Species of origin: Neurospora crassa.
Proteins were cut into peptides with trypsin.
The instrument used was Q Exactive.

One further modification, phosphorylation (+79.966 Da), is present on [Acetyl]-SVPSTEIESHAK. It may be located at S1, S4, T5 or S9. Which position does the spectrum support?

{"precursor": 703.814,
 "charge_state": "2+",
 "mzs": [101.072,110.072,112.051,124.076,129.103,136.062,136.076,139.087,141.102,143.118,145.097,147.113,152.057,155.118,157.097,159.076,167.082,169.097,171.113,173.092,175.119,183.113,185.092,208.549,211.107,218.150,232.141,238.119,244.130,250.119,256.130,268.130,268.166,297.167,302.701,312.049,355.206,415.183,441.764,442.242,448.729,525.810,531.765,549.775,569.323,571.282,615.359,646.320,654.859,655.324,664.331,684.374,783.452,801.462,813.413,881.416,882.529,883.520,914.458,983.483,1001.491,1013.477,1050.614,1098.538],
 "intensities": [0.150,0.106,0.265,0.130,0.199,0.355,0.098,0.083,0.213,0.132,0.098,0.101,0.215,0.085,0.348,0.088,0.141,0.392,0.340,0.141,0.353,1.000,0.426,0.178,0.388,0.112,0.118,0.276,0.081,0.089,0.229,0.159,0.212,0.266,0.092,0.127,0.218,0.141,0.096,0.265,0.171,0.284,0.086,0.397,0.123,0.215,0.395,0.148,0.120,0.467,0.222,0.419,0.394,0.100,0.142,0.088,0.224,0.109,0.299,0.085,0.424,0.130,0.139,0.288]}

Assigned site S1: [Acetyl]-S[Phospho]VPSTEIESHAK. The modification must be on S1, not on S4, to fit y(10)++ at 549.775, y(9)+ at 1001.491 and y(10)+ at 1098.538. When tested against y(10)++ at 549.775, y(8)+ at 914.458 and y(9)+ at 1001.491, the placement at S1 holds and the placement at T5 does not. Placement on S1 fits y(10)++ at 549.775, y(6)+ at 684.374 and y(9)+ at 1001.491; placement on S9 does not.

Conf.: confident, 99%
Peak labels:
1001.49 → y(9)+
684.37 → y(6)+
549.78 → y(10)++
211.11 → b(2)-H3PO4+
914.46 → y(8)+
1098.54 → y(10)+
442.24 → y(4)+
355.21 → y(3)+
571.28 → y(5)+
129.10 → y(1)-H2O+
448.73 → y(8)-H2O++
813.41 → y(7)+
415.18 → int(PSTE)
218.15 → y(2)+
110.07 → immonium H
147.11 → y(1)+
983.48 → y(9)-H2O+